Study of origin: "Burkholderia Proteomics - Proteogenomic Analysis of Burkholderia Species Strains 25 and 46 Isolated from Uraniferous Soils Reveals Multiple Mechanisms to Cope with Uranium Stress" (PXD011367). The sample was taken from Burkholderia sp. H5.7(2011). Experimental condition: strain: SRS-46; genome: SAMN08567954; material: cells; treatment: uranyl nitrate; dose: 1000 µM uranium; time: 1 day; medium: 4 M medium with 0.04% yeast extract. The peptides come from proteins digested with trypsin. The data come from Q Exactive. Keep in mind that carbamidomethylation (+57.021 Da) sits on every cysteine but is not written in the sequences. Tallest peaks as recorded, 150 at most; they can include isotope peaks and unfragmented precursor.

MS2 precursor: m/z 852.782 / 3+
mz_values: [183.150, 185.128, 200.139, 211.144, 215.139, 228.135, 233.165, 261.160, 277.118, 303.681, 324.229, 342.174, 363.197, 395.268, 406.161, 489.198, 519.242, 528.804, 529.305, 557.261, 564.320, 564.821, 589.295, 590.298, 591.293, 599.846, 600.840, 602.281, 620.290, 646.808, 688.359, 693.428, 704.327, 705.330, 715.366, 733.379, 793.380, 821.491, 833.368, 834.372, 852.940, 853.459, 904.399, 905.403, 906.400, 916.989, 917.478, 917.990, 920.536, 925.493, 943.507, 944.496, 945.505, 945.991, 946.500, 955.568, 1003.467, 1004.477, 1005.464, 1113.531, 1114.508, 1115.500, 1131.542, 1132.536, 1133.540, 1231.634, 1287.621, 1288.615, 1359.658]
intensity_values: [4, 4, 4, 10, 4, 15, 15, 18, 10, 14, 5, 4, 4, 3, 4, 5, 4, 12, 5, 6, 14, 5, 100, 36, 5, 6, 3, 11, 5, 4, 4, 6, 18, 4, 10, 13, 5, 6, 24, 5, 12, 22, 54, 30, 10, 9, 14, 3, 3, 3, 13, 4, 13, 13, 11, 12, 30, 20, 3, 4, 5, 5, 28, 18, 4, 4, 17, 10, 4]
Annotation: 363.197 is y3; 589.295 is y5; 704.327 is y6; 833.368 is y7; 904.399 is y8; 1003.467 is y9; 1131.542 is y10; 1287.621 is y12; 261.160 is b2; 519.242 is b4; 620.290 is b5; 733.379 is b6; 943.507 is b8; 1113.531 is y10-H2O; 1114.508 is y10-NH3; 557.261 is y10-H2O(2+); 602.281 is b5-H2O; 715.366 is b6-H2O; 925.493 is b8-H2O; 233.165 is a2; 183.150 is int. LP-CO; 185.128 is int. LA; 200.139 is int. VQ-CO; 211.144 is int. LP; 215.139 is int. TL; 228.135 is int. VQ; 277.118 is int. FE; 324.229 is int. LPL; 395.268 is int. PLLA; 406.161 is int. FEE; 590.298 is y5+i; 705.330 is y6+i; 834.372 is y7+i; 905.403 is y8+i; 906.400 is y8+2i; 1004.477 is y9+i; 1132.536 is y10+i; 1133.540 is y10+2i; 1288.615 is y12+i
Putative IDs:
1. IFEETLPLLAAAGVQVAEDPETSR | 99%
Mods: none; Bond coverage: 13 of 23; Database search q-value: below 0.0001; Observed mass: 2555.324 Da; Stretches of unproven order: I1-F2, P7-L8, L9-A12, G13-V14, P20-E21, T22-R24